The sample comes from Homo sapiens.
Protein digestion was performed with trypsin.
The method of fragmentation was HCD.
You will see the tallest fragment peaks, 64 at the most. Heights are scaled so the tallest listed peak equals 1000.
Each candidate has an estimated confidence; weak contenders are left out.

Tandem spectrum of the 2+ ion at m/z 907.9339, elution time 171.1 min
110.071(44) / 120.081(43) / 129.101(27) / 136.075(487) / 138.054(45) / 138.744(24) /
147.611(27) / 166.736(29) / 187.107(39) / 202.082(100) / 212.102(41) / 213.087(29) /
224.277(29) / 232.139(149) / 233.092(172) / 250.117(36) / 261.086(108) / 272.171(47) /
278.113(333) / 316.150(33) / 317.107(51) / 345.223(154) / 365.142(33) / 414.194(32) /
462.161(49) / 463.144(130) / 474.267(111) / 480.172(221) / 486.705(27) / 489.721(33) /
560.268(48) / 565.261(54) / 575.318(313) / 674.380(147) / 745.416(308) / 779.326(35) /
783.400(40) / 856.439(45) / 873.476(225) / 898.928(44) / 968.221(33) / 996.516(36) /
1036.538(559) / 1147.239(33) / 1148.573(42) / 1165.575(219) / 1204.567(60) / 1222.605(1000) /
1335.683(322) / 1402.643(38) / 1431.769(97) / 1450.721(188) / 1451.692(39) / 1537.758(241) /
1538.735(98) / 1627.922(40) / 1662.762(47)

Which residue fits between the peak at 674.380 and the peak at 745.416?
Measured gap 71.036 versus residue mass 71.037: a match to alanine (A).

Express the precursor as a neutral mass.
1813.853 Da, i.e. (m/z − 1.00728) × 2.

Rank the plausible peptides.
YNSDLGEYQAVTELGR
Conf.: 99%
Alternative assignments: none in contention

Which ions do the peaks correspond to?
imm(Y) 136.075; internal-NS 202.082; y2 232.139; a2 250.117; b2-NH3 261.086; b2 278.113; internal-SDL 316.150; internal-NSD 317.107; y3 345.223; b3 365.142; b4-H2O 462.161; b4-NH3 463.144; y4 474.267; b4 480.172; y5 575.318; y6 674.380; y7 745.416; b7 779.326; y8-NH3 856.439; y8 873.476; prec-H2O(2+) 898.928; y9 1036.538; y10-NH3 1148.573; y10 1165.575; y11 1222.605; y12 1335.683; y13 1450.721; y14 1537.758